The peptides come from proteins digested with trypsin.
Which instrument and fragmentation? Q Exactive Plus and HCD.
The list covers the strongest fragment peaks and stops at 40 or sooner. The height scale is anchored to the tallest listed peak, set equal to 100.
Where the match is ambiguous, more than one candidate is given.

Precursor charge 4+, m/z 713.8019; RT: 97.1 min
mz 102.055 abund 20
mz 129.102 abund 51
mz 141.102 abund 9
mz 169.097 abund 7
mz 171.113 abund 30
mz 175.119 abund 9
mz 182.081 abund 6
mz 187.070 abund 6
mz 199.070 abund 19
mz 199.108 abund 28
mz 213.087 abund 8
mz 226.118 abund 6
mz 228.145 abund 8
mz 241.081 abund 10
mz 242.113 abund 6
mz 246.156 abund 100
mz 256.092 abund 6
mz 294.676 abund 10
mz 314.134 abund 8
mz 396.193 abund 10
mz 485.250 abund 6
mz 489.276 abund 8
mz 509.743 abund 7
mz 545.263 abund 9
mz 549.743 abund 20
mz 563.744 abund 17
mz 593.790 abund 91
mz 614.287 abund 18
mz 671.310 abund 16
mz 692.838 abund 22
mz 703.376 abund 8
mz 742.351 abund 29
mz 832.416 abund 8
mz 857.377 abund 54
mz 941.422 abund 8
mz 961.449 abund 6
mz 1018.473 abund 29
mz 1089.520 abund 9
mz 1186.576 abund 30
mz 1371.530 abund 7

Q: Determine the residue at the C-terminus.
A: Arginine (R)

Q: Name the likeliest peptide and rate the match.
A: ARQEEGADAS[Phospho]EEDPTPAGEEDVKDAR (98%)

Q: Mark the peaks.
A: 175.119 y1 | 246.156 y2 | 489.276 y4 | 294.676 y5++ | 703.376 y6 | 832.416 y7 | 961.449 y8 | 1018.473 y9 | 509.743 y9++ | 1089.520 y10 | 545.263 y10++ | 1186.576 y11 | 593.790 y11++ | 396.193 y11+++ | 692.838 y13++ | 228.145 b2 | 485.250 b4 | 614.287 b5 | 671.310 b6 | 742.351 b7 | 857.377 b8 | 563.744 b11-H3PO4++ | 141.102 int. PA-CO | 169.097 int. PA | 171.113 int. PT-CO | 187.070 int. EG | 199.108 int. PT | 213.087 int. DP | 226.118 int. PAG | 314.134 int. DPT | 102.055 imm E

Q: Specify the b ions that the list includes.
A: b2, b4, b5, b6, b7 and b8.

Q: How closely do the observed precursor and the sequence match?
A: Error in ppm: +0.1 (calculated m/z 713.8018).